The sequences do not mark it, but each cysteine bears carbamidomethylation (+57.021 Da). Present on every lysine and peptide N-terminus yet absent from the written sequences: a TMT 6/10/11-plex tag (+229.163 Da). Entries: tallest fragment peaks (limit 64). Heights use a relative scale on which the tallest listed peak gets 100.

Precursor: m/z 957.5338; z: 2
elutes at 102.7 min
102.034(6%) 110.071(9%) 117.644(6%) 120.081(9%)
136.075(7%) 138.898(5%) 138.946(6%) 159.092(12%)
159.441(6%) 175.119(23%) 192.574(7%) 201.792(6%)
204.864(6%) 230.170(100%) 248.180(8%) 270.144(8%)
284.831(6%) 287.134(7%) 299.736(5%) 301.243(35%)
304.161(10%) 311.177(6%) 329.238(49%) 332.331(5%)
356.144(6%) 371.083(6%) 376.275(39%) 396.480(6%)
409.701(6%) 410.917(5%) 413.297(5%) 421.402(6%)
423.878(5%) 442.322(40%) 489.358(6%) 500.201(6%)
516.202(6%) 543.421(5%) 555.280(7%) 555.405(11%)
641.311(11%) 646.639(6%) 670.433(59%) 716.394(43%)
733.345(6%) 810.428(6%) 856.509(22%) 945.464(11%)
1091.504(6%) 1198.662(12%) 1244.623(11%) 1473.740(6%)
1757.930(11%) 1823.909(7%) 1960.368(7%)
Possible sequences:
- VLLDWINDVLAEER	0.99
Modified residues: only the fixed ones
Molecular formula: C84[13C]4H141N20[15N]O26
Matched intensity: 61%
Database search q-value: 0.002
Protein: Beta-parvin (Parvb, Q9ES46)
Order not shown by the fragments: N7-D8, V9-E12
Peak annotations: 159.092 (immonium W), 175.119 (y1+), 230.170 (cleaved tag), 287.134 (y2-NH3+), 301.243 (a1+), 304.161 (y2+), 329.238 (b1+), 442.322 (b2+), 555.405 (b3+), 670.433 (b4+), 716.394 (y6+), 856.509 (b5+), 945.464 (y8+), 1198.662 (b8+), 1244.623 (y10+)

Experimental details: The origin of the sample is Mus musculus. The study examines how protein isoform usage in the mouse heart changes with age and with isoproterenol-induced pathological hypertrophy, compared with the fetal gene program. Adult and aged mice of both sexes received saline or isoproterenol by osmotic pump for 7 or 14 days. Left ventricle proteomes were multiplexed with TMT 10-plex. Sample conditions: strain: C57BL/6J; material: heart left ventricle. Proteins were subjected to digestion with trypsin. Which instrument and fragmentation? Q Exactive and HCD.